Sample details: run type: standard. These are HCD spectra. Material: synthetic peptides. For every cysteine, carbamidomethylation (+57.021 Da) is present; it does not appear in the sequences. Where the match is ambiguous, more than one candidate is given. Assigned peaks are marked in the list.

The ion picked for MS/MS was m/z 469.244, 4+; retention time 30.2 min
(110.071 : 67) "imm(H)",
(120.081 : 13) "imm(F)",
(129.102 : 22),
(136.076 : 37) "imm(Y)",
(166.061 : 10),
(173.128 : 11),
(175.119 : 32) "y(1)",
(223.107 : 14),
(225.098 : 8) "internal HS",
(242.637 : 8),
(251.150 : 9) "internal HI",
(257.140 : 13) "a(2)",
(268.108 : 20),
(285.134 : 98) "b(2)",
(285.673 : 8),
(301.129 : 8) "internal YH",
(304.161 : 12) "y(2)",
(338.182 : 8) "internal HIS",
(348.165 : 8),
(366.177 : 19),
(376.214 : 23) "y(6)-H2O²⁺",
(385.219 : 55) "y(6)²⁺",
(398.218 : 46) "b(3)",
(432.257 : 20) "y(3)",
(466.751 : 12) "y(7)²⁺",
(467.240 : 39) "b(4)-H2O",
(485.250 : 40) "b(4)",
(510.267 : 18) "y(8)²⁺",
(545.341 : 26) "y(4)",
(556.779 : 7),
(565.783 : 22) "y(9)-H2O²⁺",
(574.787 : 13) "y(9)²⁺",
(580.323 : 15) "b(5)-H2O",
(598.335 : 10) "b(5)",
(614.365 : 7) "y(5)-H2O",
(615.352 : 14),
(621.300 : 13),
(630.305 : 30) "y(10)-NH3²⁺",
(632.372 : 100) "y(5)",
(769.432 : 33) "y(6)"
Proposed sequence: FHISLQESYHSLKER
Est. probability: 99%
PTMs: none
Bonds covered: 13 of 14
Order not shown by the fragments: F1-H2